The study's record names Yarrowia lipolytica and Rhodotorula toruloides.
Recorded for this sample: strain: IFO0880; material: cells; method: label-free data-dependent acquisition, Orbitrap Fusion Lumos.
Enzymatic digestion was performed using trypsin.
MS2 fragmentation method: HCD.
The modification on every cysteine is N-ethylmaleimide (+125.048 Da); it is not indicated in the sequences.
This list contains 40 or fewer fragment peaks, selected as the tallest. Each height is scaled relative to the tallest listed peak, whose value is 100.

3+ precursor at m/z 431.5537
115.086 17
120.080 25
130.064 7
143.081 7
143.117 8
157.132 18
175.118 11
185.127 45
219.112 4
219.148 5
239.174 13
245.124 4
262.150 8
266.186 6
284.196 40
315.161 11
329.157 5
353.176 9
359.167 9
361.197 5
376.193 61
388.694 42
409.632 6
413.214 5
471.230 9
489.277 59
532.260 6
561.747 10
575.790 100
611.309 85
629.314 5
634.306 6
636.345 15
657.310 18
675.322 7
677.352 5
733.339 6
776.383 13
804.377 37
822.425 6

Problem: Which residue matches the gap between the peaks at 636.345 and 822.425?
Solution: The interval measures 186.080 and matches tryptophan (W), residue mass 186.079.

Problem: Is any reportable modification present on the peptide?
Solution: The answer is no.

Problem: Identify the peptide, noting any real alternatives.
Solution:
1) AAGRDWFINSR (confidence 99%)

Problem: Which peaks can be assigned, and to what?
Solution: 175.12: y1; 262.15: y2; 376.19: y3; 489.28: y4; 636.35: y5; 822.43: y6; 575.79: y9^2+; 611.31: y10^2+; 143.08: b2; 471.23: b5; 657.31: b6; 329.16: b6^2+; 804.38: b7; 245.12: y2-NH3; 359.17: y3-NH3; 115.09: a2; 629.31: a6; 776.38: a7; 120.08: immonium F

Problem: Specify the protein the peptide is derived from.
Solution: alpha-1,2-Mannosidase (AAT19DRAFT_8932, A0A2T0AIP5, Rhodotorula toruloides), residues 447 to 457; the same sequence is also encoded elsewhere (other genes: 3).

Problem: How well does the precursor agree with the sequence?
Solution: With a calculated m/z of 431.5547, the error comes to -2.2 ppm.